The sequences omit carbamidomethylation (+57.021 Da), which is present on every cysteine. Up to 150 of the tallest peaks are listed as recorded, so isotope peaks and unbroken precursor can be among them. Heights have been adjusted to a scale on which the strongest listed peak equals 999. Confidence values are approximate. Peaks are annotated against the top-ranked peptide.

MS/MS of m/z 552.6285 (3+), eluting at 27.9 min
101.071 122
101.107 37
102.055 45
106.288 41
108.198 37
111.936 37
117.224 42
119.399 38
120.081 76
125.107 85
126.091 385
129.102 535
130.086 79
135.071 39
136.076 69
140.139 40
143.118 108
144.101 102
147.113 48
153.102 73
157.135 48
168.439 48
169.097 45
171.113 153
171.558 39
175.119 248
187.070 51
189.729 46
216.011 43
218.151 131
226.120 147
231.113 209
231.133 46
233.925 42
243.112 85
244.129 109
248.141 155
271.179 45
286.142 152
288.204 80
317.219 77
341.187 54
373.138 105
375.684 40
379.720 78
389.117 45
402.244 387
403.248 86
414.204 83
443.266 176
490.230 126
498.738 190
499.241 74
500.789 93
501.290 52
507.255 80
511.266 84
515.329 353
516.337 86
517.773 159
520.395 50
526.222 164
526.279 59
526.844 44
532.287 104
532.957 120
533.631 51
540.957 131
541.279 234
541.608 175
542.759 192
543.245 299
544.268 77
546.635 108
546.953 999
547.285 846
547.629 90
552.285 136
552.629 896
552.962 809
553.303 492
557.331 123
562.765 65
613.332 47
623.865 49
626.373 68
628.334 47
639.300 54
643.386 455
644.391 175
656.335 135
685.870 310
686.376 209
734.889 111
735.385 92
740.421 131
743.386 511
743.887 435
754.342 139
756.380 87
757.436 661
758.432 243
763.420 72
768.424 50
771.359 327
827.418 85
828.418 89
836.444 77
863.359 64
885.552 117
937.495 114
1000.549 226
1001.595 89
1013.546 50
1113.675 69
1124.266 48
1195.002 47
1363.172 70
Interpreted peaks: immonium Q at 101.071, immonium K at 101.107, immonium E at 102.055, a1 at 143.118, b1 at 171.113, y1 at 175.119, internal NQ at 243.112, internal DK at 244.129, y2-NH3 at 271.179, b2 at 286.142, y2 at 288.204, internal DGAE at 373.138, y3 at 402.244, y3 M+1 at 403.248, b4 at 414.204, y7^2+ at 443.266, b9-NH3^2+ at 498.738, b9-NH3^2+ M+1 at 499.241, y8^2+ at 500.789, y8^2+ M+1 at 501.290, b9^2+ at 507.255, y4 at 515.329, y4 M+1 at 516.337, b5-NH3 at 526.222, b5 at 543.245, parent-H2O^3+ at 546.635, parent-NH3^3+ at 546.953, parent-NH3^3+ M+1 at 547.285, parent^3+ at 552.629, parent^3+ M+1 at 552.962, y9^2+ at 557.331, b10-NH3^2+ at 562.765, y10-NH3^2+ at 613.332, y5-NH3 at 626.373, a6 at 628.334, b6-NH3 at 639.300, y5 at 643.386, y5 M+1 at 644.391, b6 at 656.335, y12^2+ at 685.870, y12^2+ M+1 at 686.376, y13-NH3^2+ at 734.889, y13-NH3^2+ M+1 at 735.385, y6-NH3 at 740.421, y13^2+ at 743.386, y13^2+ M+1 at 743.887, b7-NH3 at 754.342, y6 at 757.436, b7 at 771.359, y8 at 1000.549
Proposed peptide: (+42.01)-KDGAEIDKNQINIR [very strong, 99%]
Monoisotopic mass: 1654.8638 Da | Precursor error: -0.1 ppm | Matched intensity: 63% | Protein's organism: Homo sapiens | Neutral mass: 1654.864 Da | Order not shown by the fragments: G3-A4

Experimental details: Sample origin: Homo sapiens. Cleaved with trypsin. Fragmentation by HCD.